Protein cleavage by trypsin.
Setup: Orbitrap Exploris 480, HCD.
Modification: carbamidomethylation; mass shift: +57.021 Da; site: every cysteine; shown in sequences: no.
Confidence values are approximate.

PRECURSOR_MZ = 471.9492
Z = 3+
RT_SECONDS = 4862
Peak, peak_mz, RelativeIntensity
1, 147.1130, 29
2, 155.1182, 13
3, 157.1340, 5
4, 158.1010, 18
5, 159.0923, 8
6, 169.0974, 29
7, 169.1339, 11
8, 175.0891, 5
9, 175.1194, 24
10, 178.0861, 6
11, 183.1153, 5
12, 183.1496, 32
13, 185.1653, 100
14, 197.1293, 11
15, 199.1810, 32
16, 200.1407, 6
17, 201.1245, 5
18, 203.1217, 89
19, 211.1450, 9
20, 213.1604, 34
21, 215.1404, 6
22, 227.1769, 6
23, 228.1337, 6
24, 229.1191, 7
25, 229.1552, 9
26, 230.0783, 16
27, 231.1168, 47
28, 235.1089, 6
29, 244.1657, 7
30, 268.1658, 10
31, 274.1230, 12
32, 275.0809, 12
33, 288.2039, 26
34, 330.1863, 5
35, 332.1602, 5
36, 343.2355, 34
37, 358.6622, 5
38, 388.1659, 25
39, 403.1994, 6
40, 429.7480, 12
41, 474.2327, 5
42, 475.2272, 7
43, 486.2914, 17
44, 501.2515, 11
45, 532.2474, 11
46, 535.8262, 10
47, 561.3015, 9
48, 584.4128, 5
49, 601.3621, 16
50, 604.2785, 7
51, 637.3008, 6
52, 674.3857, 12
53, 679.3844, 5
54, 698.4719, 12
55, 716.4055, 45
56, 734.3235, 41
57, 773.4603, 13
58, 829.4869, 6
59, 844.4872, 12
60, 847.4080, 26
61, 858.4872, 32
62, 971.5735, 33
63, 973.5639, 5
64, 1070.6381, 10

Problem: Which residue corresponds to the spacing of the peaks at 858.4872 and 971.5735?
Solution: The spacing of 113.0863 matches leucine or isoleucine (L/I), whose residue mass is 113.0841.

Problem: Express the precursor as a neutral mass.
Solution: M = (m/z − 1.00728) × 3 = 1412.826 Da.

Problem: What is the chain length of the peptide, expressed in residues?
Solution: Its length is 12 residues.

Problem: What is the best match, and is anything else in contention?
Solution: IVMVLCNLKPVK
Reliability: 0.99

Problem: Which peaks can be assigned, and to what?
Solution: y1 at 147.1130; a2 at 185.1653; b2 at 213.1604; y2-NH3 at 229.1552; VMV internal at 330.1863; y3 at 343.2355; LCN internal at 388.1659; y7++ at 429.7480; y8++ at 486.2914; LCNL internal at 501.2515; y9++ at 535.8262; y5 at 584.4128; y7 at 858.4872; y8 at 971.5735; y9 at 1070.6381